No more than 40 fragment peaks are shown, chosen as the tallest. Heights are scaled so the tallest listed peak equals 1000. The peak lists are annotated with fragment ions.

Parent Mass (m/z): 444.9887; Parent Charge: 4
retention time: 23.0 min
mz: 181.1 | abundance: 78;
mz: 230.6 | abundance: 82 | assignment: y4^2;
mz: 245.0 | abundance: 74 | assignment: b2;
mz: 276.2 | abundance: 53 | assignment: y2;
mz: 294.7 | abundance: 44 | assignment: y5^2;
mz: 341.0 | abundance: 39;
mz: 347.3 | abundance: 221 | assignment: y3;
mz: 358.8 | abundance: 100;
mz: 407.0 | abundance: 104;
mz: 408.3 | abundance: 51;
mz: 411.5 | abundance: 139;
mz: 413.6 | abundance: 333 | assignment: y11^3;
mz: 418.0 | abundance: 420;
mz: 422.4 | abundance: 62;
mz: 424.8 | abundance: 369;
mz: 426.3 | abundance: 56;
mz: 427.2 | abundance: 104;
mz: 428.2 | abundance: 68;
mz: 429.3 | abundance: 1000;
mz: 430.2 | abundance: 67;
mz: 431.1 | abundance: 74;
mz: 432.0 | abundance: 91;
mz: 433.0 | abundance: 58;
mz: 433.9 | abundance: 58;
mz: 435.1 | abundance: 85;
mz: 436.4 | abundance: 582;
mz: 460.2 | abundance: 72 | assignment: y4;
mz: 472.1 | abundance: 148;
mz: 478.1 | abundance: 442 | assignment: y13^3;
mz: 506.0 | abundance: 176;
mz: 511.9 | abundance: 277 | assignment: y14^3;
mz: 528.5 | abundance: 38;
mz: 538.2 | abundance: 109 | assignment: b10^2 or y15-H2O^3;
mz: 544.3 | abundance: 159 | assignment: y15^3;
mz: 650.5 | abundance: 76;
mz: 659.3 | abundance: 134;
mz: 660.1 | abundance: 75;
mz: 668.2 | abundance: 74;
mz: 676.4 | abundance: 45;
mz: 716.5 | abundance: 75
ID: M(+15.99)PTPPSYKVGDKIATR 0.99
Mods: oxidation on M1 | Molecular formula: C78H129N21O24S | Mass error: +0.9 ppm | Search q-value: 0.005 | Source protein: Transketolase (Tkt, P40142) | Position in protein: 303-318 | Observed mass: 1775.926 Da | Order not shown by the fragments: S6-D11, T15-R16

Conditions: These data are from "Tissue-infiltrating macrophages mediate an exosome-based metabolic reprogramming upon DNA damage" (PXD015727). Sampled organism(s): Mus musculus. Conditions of this sample: run type: fraction series; material: bone marrow-derived macrophage conditioned medium; medium: serum-free medium; time: 24 hours culture; extract: SDS-PAGE gel slices, in-gel trypsin digest. The digestion used trypsin. Measurements were performed with LTQ Orbitrap as the instrument. Expect fragment mass errors of up to 0.5 m/z.